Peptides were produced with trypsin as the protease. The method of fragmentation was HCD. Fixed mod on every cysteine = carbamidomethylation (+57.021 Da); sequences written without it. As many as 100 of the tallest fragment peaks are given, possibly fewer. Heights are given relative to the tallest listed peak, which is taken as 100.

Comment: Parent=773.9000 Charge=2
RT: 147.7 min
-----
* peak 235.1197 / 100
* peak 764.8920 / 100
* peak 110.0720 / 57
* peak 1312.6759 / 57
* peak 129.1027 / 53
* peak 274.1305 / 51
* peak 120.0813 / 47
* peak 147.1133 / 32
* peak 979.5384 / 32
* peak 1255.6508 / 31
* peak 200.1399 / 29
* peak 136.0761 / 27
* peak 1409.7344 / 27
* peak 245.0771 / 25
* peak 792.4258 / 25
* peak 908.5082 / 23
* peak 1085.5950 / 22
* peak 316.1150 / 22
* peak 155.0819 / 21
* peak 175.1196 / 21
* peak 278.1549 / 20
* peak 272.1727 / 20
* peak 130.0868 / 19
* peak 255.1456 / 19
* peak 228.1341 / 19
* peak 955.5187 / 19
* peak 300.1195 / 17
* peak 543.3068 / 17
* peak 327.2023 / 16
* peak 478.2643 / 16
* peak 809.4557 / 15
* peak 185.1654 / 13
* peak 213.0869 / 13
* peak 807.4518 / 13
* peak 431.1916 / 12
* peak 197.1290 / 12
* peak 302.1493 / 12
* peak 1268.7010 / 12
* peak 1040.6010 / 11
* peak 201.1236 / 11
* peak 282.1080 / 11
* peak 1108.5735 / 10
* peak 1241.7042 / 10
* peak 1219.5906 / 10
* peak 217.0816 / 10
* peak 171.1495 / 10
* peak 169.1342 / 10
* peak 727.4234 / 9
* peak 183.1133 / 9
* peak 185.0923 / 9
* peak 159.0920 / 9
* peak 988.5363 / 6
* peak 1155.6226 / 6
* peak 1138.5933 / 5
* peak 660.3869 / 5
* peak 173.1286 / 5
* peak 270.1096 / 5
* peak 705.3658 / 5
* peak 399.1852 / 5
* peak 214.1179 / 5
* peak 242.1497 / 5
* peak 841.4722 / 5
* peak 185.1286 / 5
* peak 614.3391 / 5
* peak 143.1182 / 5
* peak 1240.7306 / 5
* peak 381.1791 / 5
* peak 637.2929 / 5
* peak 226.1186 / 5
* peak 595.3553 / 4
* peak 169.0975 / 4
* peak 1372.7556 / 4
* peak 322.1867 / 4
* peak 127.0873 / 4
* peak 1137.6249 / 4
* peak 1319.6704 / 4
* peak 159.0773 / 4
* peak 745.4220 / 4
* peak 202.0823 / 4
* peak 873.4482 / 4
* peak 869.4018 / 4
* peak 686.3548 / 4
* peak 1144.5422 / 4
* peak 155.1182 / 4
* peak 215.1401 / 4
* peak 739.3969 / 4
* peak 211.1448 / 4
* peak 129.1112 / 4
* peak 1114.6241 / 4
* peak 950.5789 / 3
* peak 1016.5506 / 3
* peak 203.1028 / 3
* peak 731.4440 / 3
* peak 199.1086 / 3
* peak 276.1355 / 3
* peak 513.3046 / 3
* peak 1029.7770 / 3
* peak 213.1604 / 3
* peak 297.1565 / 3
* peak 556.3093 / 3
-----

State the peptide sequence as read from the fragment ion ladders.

The uncharged mass of the precursor at m/z 773.9000 (2+) is 1545.785 Da.

y series from the C-terminal end, starting value H2O + H+ (19.018):
y1 175.1196: +156.1018 = R
y2 272.1727: +97.0531 = P
y ion 660.3869: +388.2142 = an unread stretch
y ion 807.4518: +147.0649 = F
y ion 908.5082: +101.0564 = T
y ion 979.5384: +71.0302 = A
y ion 1108.5735: +129.0351 = E
y ion 1255.6508: +147.0773 = F
y ion 1312.6759: +57.0251 = G
y ion 1409.7344: +97.0585 = P
MH+ minus the last y ion: 137.06 = H

Combined: HPGFEATF(388.2142 Da)PR. These steps give only the mass of each gap.

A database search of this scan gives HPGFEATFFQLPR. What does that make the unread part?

The gap of 388.2142 is FQL, calculated 388.211.
Calculated mass 1545.773 Da; observed 1545.785 Da.

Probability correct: 0.99
Peak labels: {"175.1196": "y1", "272.1727": "y2", "660.3869": "y5", "807.4518": "y6", "908.5082": "y7", "979.5384": "y8", "1108.5735": "y9", "1255.6508": "y10", "1312.6759": "y11", "1409.7344": "y12", "705.3658": "y12^2", "235.1197": "b2", "255.1456": "y2-17", "274.1305": "b3-18", "869.4018": "b8-18", "1144.5422": "b10-18", "764.8920": "prec-18^2", "127.0873": "internal PG-28", "155.0819": "internal PG", "211.1448": "internal LP", "242.1497": "internal QL", "276.1355": "internal FQ", "302.1493": "internal PGF", "431.1916": "internal PGFE", "110.0720": "immonium H", "120.0813": "immonium F"}